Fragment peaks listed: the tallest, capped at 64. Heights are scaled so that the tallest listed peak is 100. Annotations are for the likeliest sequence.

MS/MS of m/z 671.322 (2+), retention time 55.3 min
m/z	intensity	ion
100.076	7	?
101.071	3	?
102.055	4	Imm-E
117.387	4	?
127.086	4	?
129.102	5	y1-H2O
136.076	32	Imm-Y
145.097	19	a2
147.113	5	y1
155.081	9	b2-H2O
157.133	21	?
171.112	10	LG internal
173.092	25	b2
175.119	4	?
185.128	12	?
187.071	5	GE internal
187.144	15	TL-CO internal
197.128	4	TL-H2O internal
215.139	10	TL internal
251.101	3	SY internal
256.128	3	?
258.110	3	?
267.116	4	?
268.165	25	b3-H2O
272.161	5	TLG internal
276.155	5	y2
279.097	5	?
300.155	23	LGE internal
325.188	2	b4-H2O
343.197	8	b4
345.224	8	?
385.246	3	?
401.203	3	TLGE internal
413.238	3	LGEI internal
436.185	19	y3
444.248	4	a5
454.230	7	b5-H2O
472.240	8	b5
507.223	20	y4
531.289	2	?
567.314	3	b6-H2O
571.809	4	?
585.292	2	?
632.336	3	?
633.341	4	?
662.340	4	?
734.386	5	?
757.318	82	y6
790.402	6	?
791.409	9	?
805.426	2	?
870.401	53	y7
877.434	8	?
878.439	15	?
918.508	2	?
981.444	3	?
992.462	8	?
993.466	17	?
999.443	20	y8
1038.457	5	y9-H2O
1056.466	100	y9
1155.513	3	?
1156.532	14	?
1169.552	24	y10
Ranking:
1) ATLGEISYAC(cam)EK - 99%
Modified residues: carbamidomethylation on C10
Chemical formula: C57H92N14O21S
Calculated monoisotopic mass: 1340.6282 Da
Matched intensity: 75%
Order not shown by the fragments: A1-T2, S7-Y8
Probable second peptide in the scan: ALYDSGTTADGLR [z=2] - y1 175.12, b2 185.13, y3 345.22, y5 531.29, y6 632.34, y8 790.40, y9 877.43, y10 992.46

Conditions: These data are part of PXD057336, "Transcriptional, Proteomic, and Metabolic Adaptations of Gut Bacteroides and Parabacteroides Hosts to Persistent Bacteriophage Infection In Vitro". Peptides were generated by digestion with trypsin. Instrument and fragmentation method: Orbitrap Exploris 480, HCD.